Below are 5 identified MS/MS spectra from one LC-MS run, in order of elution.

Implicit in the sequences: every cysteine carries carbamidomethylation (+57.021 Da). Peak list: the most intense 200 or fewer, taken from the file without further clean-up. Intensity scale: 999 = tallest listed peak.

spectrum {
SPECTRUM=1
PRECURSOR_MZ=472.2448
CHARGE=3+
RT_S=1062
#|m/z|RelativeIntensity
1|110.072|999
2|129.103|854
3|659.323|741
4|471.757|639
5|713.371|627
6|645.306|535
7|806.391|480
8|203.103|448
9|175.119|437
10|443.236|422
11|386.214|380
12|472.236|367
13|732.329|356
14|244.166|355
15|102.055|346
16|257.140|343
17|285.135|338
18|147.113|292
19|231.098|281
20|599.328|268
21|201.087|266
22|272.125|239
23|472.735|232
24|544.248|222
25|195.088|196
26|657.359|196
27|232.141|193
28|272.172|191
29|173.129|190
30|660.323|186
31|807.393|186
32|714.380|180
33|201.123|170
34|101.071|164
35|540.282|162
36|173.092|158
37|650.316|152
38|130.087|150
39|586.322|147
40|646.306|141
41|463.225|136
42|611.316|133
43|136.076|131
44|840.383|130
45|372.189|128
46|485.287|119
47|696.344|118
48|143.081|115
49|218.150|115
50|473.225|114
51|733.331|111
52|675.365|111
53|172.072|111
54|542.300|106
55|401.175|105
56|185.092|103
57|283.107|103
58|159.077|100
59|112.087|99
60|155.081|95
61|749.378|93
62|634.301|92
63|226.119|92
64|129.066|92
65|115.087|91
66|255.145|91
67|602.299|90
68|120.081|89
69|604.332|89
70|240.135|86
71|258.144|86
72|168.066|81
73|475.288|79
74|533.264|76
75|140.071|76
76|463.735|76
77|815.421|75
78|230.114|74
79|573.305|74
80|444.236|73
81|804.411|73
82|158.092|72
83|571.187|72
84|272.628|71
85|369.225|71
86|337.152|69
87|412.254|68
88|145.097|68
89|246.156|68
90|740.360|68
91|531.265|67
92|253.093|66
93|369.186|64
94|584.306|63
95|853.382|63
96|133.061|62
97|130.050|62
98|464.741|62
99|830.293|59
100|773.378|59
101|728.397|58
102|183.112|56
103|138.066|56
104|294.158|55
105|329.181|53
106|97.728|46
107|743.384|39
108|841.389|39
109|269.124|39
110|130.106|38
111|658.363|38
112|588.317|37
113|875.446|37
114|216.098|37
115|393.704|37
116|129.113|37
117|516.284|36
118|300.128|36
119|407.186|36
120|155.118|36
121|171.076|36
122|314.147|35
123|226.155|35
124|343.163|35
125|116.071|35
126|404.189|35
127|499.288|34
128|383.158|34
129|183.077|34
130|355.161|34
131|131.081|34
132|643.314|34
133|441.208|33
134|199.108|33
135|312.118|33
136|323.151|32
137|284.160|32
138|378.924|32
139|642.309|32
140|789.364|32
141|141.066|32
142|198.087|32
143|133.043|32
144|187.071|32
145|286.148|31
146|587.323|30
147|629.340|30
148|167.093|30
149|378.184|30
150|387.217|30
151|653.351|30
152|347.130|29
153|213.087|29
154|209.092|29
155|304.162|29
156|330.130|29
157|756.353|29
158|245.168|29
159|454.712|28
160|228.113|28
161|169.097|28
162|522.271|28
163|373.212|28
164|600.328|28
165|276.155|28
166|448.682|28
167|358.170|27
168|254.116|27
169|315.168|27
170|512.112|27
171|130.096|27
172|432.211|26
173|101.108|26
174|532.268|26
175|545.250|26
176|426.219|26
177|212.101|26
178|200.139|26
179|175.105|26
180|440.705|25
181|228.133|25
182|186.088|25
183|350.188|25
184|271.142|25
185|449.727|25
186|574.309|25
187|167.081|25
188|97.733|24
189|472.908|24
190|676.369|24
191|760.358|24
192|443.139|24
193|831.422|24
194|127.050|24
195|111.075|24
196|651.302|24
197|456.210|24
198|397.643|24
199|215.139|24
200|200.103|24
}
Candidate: KGDAPAAEAEAKEK
Match confidence: probable
Competing matches: none
Theoretical neutral mass: 1413.7100 Da | Intensity explained: 16% | Bonds covered: 8 of 13 | Taxon: Mus musculus | Order not shown by the fragments: K1-A4, P5-A6, A11-K12
Interpreted peaks:
y(1)-H2O	129.103
E immonium	102.055
y(1)	147.113
y(6)-H2O	657.359
b(6)	540.282
y(1)-NH3	130.087
y(5)-H2O	586.322
b(7)	611.316
b(4)	372.189
y(6)	675.365
b(5)-H2O²⁺	226.119
y(5)	604.332
y(2)-H2O	258.144
y(4)	475.288
y(7)	804.411
b(8)	740.360
y(5)-NH3²⁺	294.158
y(6)-H2O²⁺	329.181
y(6)-H2O M+1	658.363
y(8)	875.446
y(7)-H2O²⁺	393.704
b(4)-NH3	355.161
y(5)-H2O M+1	587.323
b(2)-NH3	169.097
y(10)²⁺	522.271
y(2)	276.155
a(1)	101.108
y(6) M+1	676.369

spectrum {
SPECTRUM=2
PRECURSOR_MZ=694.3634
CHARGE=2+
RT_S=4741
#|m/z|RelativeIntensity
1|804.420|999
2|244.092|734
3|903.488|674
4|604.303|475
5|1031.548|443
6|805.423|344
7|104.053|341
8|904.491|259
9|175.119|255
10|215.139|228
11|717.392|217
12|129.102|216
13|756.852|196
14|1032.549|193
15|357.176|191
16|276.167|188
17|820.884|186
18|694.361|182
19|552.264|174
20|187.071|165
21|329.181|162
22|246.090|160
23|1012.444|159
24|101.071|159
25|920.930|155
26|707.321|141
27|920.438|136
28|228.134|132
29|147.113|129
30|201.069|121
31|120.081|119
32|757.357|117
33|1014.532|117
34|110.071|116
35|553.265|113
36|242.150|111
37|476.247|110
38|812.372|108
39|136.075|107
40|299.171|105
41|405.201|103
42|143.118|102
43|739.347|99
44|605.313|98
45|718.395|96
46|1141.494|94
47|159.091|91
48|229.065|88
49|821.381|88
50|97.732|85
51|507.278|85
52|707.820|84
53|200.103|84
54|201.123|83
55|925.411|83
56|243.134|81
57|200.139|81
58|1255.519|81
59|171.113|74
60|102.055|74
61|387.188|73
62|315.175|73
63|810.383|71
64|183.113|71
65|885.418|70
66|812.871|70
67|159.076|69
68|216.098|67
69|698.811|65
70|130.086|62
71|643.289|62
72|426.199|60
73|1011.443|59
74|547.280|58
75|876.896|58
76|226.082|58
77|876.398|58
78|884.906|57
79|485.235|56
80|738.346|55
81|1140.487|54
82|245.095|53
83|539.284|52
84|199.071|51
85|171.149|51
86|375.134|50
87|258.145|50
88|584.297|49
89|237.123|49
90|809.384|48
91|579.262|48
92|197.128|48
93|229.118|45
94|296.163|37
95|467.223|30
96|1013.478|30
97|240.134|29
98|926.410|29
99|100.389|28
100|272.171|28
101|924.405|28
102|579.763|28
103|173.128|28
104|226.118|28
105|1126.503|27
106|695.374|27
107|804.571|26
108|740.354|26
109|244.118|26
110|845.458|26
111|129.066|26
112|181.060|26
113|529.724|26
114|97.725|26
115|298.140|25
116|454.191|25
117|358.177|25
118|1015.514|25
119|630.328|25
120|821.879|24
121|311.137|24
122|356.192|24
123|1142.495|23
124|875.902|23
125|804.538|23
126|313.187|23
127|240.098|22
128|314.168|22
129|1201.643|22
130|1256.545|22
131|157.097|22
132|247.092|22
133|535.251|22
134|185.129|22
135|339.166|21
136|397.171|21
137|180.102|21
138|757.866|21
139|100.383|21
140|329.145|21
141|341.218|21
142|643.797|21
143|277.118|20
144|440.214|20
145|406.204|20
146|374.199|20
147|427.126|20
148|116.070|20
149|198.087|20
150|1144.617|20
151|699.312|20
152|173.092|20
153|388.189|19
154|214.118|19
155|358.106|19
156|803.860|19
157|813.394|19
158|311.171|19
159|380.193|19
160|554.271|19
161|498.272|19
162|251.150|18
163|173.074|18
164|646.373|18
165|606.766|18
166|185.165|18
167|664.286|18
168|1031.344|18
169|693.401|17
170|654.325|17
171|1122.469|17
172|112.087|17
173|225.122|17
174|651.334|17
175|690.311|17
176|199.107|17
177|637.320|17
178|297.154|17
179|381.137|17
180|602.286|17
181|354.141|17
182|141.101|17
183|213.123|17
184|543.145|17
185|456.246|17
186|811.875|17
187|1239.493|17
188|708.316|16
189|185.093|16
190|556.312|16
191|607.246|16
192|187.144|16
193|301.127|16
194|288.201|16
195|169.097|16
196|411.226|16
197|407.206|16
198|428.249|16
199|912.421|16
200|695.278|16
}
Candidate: DAGLQVSLGAAETR
Match confidence: confident
Competing matches: none
Theoretical neutral mass: 1386.7103 Da | Intensity explained: 50% | Bonds covered: 11 of 13 | Taxon: Mus musculus | Order not shown by the fragments: D1-A2, A11-E12
Interpreted peaks:
y(8)	804.420
b(3)	244.092
y(9)	903.488
y(6)	604.303
y(10)	1031.548
y(8) M+1	805.423
y(9) M+1	904.491
y(1)	175.119
y(7)	717.392
y(10) M+1	1032.549
b(4)	357.176
y(2)	276.167
p²⁺	694.361
b(2)	187.071
a(4)	329.181
Q immonium	101.071
internal QV	228.134
internal LQ	242.150
y(4)	476.247
internal GLQ	299.171
internal GL-CO	143.118
y(7) M+1	718.395
internal GAA	200.103
internal SL	201.123
internal QV-CO	200.139
internal GL	171.113
E immonium	102.055
internal SL-H2O	183.113
a(2)	159.076
a(3)	216.098
y(5)	547.280
b(3)-H2O	226.082
b(5)	485.235
b(3) M+1	245.095
internal SLG	258.145
b(6)	584.297
b(5)-H2O	467.223
internal SLG-H2O	240.134
internal SL-CO	173.128
internal AG	129.066
b(4) M+1	358.177
internal LGAA	313.187
y(12)	1201.643
b(4)-H2O	339.166
internal GAAE	329.145
internal LQV	341.218
R-NH3 immonium	112.087
a(6)	556.312
internal LQVS	428.249

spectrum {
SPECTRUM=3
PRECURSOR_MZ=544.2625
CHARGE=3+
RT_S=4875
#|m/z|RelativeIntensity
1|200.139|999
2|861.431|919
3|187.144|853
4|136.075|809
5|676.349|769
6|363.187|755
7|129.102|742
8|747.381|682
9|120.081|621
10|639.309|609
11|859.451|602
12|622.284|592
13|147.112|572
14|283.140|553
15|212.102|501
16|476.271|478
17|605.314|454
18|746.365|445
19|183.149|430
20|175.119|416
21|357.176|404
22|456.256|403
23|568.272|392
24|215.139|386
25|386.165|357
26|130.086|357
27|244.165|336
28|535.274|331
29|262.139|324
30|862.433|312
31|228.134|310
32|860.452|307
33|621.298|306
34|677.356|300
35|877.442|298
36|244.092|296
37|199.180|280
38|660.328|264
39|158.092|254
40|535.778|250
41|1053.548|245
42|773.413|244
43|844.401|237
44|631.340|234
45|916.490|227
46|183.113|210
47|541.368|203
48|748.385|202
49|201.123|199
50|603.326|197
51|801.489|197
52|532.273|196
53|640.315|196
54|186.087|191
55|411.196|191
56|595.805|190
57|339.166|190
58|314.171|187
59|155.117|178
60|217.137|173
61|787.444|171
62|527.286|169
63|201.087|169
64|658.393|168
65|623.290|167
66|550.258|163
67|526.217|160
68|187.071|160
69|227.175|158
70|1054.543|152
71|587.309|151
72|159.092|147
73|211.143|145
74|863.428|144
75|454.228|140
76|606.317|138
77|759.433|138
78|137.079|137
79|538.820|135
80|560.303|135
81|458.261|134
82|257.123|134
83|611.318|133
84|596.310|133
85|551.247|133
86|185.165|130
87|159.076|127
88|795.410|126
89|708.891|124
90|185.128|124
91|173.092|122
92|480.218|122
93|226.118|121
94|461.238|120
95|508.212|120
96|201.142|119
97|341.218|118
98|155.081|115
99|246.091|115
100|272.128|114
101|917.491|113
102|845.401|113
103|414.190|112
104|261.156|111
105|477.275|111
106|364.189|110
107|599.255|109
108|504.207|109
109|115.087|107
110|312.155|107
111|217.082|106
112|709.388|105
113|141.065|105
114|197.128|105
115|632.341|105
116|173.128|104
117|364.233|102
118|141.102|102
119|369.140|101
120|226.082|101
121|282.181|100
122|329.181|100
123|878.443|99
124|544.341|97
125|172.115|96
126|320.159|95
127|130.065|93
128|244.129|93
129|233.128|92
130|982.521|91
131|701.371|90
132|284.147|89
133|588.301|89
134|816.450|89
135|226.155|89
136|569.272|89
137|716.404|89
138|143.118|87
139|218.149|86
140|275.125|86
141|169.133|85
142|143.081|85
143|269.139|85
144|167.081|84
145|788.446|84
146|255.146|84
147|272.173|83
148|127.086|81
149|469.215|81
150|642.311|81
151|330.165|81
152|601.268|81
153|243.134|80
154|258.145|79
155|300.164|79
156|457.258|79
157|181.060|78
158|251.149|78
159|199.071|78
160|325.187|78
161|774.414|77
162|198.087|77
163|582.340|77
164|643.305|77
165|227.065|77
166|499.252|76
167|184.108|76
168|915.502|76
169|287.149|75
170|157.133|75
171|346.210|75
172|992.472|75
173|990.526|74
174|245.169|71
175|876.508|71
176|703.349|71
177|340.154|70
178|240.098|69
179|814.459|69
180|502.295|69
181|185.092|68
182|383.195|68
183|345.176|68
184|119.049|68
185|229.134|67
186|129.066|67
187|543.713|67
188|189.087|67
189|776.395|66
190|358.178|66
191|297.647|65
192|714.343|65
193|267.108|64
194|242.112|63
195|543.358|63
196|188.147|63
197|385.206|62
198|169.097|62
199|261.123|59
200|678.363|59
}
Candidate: QDLPNAMNAAEITDK
Match confidence: confident
Competing matches: none
Theoretical neutral mass: 1629.7668 Da | Intensity explained: 38% | Bonds covered: 13 of 14 | Order not shown by the fragments: Q1-D2
Interpreted peaks:
y(8)	861.431
y(6)	676.349
y(3)	363.187
y(1)-H2O	129.102
y(7)	747.381
b(6)	639.309
b(6)-NH3	622.284
y(1)	147.112
internal PNA	283.140
y(4)	476.271
y(5)	605.314
b(3)	357.176
b(5)	568.272
internal NAAE	386.165
y(1)-NH3	130.086
y(2)	262.139
y(8) M+1	862.433
b(6)-H2O	621.298
y(6) M+1	677.356
b(2)	244.092
y(8)-NH3	844.401
y(7) M+1	748.385
b(6) M+1	640.315
b(3)-H2O	339.166
internal AEI	314.171
b(6)-NH3 M+1	623.290
b(5)-H2O	550.258
b(4)	454.228
y(5) M+1	606.317
y(4)-H2O	458.261
internal NAA	257.123
a(6)	611.318
b(5)-NH3	551.247
y(3)-H2O²⁺	173.092
y(8)-NH3 M+1	845.401
y(4) M+1	477.275
y(3) M+1	364.189
internal PNAMNA	599.255
b(2)-H2O	226.082
a(3)	329.181
y(2)-H2O	244.129
internal PNA M+1	284.147
b(5) M+1	569.272
y(6)-NH3²⁺	330.165
internal LPN	325.187
b(2)-NH3	227.065
y(9)	992.472
b(3)-NH3	340.154
y(3)-H2O	345.176
b(3) M+1	358.178
internal AAEI	385.206
y(6) M+2	678.363

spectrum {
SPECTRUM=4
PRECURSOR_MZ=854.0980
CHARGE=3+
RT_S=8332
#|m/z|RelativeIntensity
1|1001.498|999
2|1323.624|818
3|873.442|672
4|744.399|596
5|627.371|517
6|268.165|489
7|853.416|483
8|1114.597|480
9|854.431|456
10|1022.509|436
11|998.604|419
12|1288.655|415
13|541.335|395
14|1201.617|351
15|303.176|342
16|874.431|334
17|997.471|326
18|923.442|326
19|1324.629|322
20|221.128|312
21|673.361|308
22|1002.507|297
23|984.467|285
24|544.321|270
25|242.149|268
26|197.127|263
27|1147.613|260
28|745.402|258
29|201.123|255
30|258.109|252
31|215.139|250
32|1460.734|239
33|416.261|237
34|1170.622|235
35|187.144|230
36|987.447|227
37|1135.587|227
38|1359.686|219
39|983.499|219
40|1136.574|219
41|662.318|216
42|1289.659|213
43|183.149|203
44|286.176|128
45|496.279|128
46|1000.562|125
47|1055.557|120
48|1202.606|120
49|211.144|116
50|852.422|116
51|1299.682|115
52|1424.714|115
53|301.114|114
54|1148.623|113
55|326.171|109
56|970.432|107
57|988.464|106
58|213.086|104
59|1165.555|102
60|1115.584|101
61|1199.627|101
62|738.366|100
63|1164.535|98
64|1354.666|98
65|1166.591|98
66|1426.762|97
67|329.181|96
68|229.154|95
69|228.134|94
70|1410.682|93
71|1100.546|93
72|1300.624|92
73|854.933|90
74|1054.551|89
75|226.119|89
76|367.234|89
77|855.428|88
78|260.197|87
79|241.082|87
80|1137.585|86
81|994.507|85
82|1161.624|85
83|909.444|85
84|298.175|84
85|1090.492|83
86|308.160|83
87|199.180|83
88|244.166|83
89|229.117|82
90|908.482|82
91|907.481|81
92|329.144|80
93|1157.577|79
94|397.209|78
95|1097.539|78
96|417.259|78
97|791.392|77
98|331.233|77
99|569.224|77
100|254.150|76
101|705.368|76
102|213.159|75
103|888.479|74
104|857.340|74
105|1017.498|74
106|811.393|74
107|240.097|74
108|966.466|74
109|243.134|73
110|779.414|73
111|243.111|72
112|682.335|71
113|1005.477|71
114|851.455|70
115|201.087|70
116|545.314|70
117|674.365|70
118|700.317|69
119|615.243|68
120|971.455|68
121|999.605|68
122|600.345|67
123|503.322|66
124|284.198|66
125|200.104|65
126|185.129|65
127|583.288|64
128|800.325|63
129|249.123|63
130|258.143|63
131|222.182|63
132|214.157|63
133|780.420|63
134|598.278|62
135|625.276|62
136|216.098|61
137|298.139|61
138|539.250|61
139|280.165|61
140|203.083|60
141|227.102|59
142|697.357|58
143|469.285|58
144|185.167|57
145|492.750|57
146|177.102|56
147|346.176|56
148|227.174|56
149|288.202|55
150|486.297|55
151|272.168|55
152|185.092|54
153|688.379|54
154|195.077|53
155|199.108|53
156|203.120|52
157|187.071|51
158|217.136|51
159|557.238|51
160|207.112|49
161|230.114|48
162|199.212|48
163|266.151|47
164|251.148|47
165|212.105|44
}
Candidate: NGESMLNAGLITASSLQEAEQLQR
Match confidence: confident
Competing matches: none
Theoretical neutral mass: 2559.2599 Da | Intensity explained: 32% | Bonds covered: 13 of 23 | Taxon: Mus musculus | Order not shown by the fragments: N1-E3, S4-L10, S15-L16, Q23-R24
Interpreted peaks:
y(8)	1001.498
y(7)	873.442
y(6)	744.399
internal ITA-H2O	268.165
y(11)	1288.655
y(10)	1201.617
y(2)	303.176
y(5)	673.361
y(8) M+1	1002.507
y(8)-NH3	984.467
y(4)	544.321
internal AGL	242.149
y(6) M+1	745.402
y(13)	1460.734
y(3)	416.261
b(10)	987.447
y(12)	1359.686
y(8)-H2O	983.499
y(11) M+1	1289.659
internal ITA	286.176
b(3)	301.114
b(10)-NH3	970.432
internal SLQ	329.181
b(11)	1100.546
internal QEA	329.144
b(9)-NH3	857.340
internal NAG	243.111
y(5) M+1	674.365
b(6)-NH3	615.243
internal GLI	284.198
b(8)-NH3	800.325

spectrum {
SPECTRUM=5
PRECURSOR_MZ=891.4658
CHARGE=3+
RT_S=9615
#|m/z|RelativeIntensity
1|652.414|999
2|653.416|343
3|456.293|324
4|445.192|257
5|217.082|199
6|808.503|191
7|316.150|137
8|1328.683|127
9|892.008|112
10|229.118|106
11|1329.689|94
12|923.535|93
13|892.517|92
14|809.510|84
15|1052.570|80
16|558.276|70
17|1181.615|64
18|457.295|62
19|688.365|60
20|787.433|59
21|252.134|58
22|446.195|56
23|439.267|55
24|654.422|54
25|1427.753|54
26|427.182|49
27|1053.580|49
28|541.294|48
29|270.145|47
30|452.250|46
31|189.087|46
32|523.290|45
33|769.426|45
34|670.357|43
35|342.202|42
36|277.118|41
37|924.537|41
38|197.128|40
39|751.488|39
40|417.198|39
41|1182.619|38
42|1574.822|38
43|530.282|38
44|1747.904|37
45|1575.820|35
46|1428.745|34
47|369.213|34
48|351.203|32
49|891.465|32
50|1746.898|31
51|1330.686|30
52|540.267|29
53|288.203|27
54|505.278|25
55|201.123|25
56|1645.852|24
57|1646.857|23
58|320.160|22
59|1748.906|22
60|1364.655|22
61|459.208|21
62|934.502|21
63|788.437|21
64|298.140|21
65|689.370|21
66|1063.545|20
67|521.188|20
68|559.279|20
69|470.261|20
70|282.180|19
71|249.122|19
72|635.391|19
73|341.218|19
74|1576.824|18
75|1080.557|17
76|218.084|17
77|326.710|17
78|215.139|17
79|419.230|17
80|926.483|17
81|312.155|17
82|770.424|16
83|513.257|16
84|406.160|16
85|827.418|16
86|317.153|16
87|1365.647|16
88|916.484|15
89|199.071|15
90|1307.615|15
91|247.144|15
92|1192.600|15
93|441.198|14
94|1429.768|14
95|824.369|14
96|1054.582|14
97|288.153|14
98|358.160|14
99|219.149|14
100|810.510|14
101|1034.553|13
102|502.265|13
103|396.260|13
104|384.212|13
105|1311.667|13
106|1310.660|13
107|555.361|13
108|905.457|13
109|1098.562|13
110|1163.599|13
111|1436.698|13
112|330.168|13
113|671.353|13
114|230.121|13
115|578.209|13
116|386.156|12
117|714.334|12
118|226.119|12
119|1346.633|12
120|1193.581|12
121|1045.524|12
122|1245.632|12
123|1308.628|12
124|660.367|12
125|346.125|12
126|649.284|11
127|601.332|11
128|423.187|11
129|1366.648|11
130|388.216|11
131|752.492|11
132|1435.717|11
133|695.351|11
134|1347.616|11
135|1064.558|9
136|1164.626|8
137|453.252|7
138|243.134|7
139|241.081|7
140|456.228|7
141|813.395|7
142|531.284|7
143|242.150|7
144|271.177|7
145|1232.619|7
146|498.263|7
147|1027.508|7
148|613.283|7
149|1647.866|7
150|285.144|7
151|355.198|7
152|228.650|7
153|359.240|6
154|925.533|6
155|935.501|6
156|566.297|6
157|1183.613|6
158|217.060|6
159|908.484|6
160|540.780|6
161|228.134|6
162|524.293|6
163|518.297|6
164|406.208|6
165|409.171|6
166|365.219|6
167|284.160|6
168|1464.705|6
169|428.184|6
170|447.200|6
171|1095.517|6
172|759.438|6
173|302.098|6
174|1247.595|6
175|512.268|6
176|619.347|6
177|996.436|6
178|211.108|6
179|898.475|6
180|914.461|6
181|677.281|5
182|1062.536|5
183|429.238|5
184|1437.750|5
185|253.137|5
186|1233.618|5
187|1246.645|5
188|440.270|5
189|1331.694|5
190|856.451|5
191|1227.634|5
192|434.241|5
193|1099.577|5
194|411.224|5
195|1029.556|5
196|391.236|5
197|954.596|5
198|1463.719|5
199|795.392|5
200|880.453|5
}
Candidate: SEVEIPATVTAFVFEEDGVPVPALR
Match confidence: confident
Competing matches: none
Theoretical neutral mass: 2671.3745 Da | Intensity explained: 78% | Bonds covered: 20 of 24 | Taxon: Mus musculus | Order not shown by the fragments: S1-E2, P6-T8, L24-R25
Interpreted peaks:
y(6)	652.414
y(6) M+1	653.416
y(4)	456.293
b(4)	445.192
b(2)	217.082
y(8)	808.503
b(3)	316.150
y(12)	1328.683
internal EV	229.118
y(12) M+1	1329.689
y(9)	923.535
y(8) M+1	809.510
y(10)	1052.570
b(5)	558.276
y(11)	1181.615
y(4) M+1	457.295
internal PAT-H2O	252.134
b(4) M+1	446.195
y(4)-NH3	439.267
y(6) M+2	654.422
y(13)	1427.753
b(4)-H2O	427.182
y(10) M+1	1053.580
internal PATVTA	541.294
internal PAT	270.145
a(2)	189.087
internal VEI	342.202
internal FE	277.118
y(9) M+1	924.537
internal VP	197.128
y(7)	751.488
a(4)	417.198
y(11) M+1	1182.619
y(14)	1574.822
a(5)	530.282
y(16) M+1	1747.904
y(14) M+1	1575.820
y(13) M+1	1428.745
internal PATV	369.213
p³⁺	891.465
y(16)	1746.898
y(12) M+2	1330.686
b(5)-H2O	540.267
y(2)	288.203
internal TV	201.123
y(15)	1645.852
y(15) M+1	1646.857
internal TAF	320.160
y(16) M+2	1748.906
b(3)-H2O	298.140
internal FEED	521.188
b(5) M+1	559.279
internal PATVT	470.261
internal IPA	282.180
internal FE-CO	249.122
y(6)-NH3	635.391
y(14) M+2	1576.824
b(11)-H2O	1080.557
b(2) M+1	218.084
y(6)²⁺	326.710
internal EI-CO	215.139
internal VTAF	419.230
b(9)	926.483
internal FEE	406.160
b(8)	827.418
b(3) M+1	317.153
b(2)-H2O	199.071
internal FV	247.144
y(10) M+2	1054.582
a(3)	288.153
internal EVE	358.160
internal FV-CO	219.149
y(8) M+2	810.510
y(10)-H2O	1034.553
y(12)-NH3	1311.667
y(12)-H2O	1310.660
y(5)	555.361
b(11)	1098.562
y(11)-H2O	1163.599
internal EV M+1	230.121
b(12)	1245.632
y(7) M+1	752.492
internal EI	243.134
a(5) M+1	531.284
y(2)-NH3	271.177
y(15) M+2	1647.866
y(4)²⁺	228.650
y(3)	359.240
y(9) M+2	925.533
y(11) M+2	1183.613
internal PVPA	365.219
b(4)-H2O M+1	428.184
b(4) M+2	447.200
internal EDG	302.098
internal EV-H2O	211.108
internal PAT-H2O M+1	253.137
b(12) M+1	1246.645
y(4)-NH3 M+1	440.270
y(12) M+3	1331.694
b(12)-H2O	1227.634
internal EIPA	411.224

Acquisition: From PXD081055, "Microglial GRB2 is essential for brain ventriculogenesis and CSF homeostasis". The sample was sourced from Mus musculus. The peptides come from proteins digested with trypsin. Run on Q Exactive Plus, fragmented with HCD.